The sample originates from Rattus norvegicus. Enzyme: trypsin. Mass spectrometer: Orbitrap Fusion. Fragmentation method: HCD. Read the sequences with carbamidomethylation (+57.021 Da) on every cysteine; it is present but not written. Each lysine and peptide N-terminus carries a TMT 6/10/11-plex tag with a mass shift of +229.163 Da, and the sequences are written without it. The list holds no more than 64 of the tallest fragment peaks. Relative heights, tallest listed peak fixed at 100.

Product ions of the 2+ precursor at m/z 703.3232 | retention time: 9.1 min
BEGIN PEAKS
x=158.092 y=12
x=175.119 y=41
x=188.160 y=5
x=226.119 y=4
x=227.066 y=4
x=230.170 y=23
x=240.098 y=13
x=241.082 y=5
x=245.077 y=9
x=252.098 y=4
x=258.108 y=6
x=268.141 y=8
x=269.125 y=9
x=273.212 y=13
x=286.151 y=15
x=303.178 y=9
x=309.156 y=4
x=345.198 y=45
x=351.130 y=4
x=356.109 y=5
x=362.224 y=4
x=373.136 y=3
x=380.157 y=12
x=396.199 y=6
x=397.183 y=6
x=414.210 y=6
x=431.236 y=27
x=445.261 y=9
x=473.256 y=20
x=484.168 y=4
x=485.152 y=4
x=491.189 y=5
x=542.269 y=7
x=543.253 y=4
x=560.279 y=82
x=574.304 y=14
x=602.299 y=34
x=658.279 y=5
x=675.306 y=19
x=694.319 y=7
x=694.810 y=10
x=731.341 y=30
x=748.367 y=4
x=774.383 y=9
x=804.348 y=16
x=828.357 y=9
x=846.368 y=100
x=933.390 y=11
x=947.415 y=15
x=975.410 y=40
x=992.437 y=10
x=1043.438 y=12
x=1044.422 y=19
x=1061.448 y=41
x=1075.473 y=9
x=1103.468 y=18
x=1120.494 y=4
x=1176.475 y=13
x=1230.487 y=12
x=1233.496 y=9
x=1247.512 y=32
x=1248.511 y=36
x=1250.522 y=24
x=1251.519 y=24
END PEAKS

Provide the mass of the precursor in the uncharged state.
Subtract 1.00728 from the m/z and multiply the result by 2: 1404.632 Da.

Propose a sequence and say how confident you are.
DQEEDEQQR [0.99]

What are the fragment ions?
175.12,y1 +R
303.18,y2 +Q
431.24,y3 +Q
560.28,y4 +E
675.31,y5 +D
804.35,y6 +E
933.39,y7 +E
1061.45,y8 +Q
345.20,b1 +D
473.26,b2 +Q
602.30,b3 +E
731.34,b4 +E
846.37,b5 +D
975.41,b6 +E
1103.47,b7 +Q
158.09,y1-NH3
286.15,y2-NH3
414.21,y3-NH3
542.27,y4-H2O
543.25,y4-NH3
658.28,y5-NH3
1043.44,y8-H2O
1044.42,y8-NH3
828.36,b5-H2O
445.26,a2
574.30,a3
947.42,a6
1075.47,a7
694.32,p-H2O^2+
694.81,p-NH3^2+
227.07,internal ED-H2O
240.10,internal QE-H2O
245.08,internal ED
258.11,internal QE
373.14,internal DEQ
230.17,cleaved tag

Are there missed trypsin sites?
No.

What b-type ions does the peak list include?
b1, b2, b3, b4, b5, b6 and b7.

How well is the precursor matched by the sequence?
The computed m/z is 703.3233; the error is therefore -0.1 ppm.